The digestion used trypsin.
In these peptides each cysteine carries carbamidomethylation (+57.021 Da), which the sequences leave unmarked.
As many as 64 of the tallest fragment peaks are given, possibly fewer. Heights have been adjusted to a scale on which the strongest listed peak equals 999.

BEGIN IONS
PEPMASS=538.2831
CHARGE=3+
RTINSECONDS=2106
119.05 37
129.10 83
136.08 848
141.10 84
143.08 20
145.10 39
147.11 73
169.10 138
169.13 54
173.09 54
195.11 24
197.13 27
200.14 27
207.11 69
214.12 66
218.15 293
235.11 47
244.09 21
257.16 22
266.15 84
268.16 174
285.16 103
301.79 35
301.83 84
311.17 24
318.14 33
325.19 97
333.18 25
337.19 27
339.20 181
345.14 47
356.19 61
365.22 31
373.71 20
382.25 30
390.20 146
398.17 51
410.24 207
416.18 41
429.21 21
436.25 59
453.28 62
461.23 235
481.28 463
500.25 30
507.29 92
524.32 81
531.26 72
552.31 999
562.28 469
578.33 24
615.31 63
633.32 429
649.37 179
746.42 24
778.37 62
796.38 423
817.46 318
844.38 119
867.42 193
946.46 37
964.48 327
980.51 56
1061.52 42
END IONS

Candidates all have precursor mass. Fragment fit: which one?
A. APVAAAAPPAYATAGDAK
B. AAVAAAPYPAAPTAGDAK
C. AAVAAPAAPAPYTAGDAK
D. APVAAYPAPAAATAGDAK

Candidate A. The matched b and y ions number 22 for A, 11 for B, 12 for C and 12 for D.

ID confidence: 98%
Annotation:
129.10	y1-H2O
136.08	imm Y
141.10	a2
143.08	int AA
145.10	int AT-CO
147.11	y1
169.10	b2
169.13	int PV-CO
173.09	int AT
195.11	int PP
197.13	int PV
200.14	y2-H2O
207.11	int AY-CO
214.12	int AAA
218.15	y2
235.11	int AY
244.09	int AGD
266.15	int APP
268.16	b3
285.16	int AAAA
311.17	int AAAP
333.18	y3
337.19	int AAPP
339.20	b4
345.14	int TAGD
382.25	a5
390.20	y4
410.24	b5
429.21	int PPAY
453.28	a6
461.23	y5
481.28	b6
500.25	int PPAYA
524.32	a7
531.26	y11++
552.31	b7
562.28	y6
615.31	y7-H2O
633.32	y7
649.37	b8
746.42	b9
778.37	y8-H2O
796.38	y8
817.46	b10
867.42	y9
946.46	y10-H2O
964.48	y10
980.51	b11
1061.52	y11